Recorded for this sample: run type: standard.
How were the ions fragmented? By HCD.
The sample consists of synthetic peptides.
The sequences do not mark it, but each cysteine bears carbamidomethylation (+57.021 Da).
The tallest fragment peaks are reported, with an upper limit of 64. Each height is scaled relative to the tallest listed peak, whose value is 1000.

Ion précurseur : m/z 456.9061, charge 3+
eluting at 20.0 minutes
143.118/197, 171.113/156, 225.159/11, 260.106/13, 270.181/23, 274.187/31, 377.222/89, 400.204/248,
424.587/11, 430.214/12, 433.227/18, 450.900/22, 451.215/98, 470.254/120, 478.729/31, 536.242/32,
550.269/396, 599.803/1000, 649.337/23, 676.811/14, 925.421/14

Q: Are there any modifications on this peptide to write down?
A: No modification to report.

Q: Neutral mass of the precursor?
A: M = (m/z − 1.00728) × 3 = 1367.696 Da.

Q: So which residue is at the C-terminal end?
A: Arginine (R).

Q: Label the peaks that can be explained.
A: y(2)+ +VR = 274.187, y(6)++ = 377.222, y(8)++ +GE = 470.254, y(9)++ +C = 550.269, y(10)++ +V = 599.803, y(10)+++ = 400.204, y(11)++ +V = 649.337, b(2)+ +AV = 171.113, b(3)+ +V = 270.181, b(4)+ +C = 430.214, y(7)-NH3++ = 433.227, a(2)+ = 143.118, precursor-H2O+++ = 450.900, internal-VC = 260.106

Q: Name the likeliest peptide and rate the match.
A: AVVCGEPRPEVR (0.99)